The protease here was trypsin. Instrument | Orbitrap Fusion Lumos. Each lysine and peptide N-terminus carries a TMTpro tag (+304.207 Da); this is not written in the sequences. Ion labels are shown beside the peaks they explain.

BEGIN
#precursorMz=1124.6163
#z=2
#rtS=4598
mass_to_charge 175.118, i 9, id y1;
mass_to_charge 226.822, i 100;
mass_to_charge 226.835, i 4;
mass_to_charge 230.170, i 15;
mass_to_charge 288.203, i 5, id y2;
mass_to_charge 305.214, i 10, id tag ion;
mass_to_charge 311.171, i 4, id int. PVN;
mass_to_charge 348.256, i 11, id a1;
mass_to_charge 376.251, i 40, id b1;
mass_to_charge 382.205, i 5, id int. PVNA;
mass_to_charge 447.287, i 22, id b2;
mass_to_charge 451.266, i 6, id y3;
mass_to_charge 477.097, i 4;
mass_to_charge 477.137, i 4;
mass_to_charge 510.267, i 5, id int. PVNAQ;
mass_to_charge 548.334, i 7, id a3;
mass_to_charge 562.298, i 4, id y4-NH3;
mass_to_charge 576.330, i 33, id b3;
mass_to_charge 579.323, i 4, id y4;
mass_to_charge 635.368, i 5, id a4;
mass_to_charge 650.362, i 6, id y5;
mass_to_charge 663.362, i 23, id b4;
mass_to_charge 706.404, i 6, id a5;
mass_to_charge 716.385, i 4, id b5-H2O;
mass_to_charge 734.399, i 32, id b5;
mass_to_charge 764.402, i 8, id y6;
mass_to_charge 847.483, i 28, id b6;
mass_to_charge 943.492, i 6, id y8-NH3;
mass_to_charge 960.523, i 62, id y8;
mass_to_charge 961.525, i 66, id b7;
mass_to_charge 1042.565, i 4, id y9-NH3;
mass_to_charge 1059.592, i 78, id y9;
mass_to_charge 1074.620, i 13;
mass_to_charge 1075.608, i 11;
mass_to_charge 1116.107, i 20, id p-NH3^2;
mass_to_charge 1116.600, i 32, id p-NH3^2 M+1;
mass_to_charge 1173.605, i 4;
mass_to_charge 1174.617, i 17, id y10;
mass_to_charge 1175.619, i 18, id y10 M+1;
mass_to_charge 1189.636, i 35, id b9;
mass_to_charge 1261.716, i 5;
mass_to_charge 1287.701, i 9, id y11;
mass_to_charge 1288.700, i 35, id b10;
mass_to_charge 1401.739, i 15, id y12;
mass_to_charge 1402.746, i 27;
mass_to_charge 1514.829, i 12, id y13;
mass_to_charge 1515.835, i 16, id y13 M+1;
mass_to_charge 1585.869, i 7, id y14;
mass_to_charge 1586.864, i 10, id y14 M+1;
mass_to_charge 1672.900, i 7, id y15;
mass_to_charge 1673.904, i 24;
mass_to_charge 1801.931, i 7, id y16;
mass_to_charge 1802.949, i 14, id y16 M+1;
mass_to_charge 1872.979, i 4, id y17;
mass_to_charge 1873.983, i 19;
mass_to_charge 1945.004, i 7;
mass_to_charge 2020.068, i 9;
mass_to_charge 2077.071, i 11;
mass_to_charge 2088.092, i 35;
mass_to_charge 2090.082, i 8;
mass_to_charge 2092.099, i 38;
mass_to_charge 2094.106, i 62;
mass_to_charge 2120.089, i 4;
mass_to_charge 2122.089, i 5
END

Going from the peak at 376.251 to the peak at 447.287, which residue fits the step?
Gap 71.036: alanine (A), residue mass 71.037.

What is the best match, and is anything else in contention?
{"AAESALNIDVPVNAQYIR": "99%"}

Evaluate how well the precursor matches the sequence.
-0.2 ppm, based on a calculated m/z of 1124.6165.

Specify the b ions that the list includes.
b1, b2, b3, b4, b5, b6, b7, b9 and b10.

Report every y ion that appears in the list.
y1, y2, y3, y4, y5, y6, y8, y9, y10, y11, y12, y13, y14, y15, y16 and y17.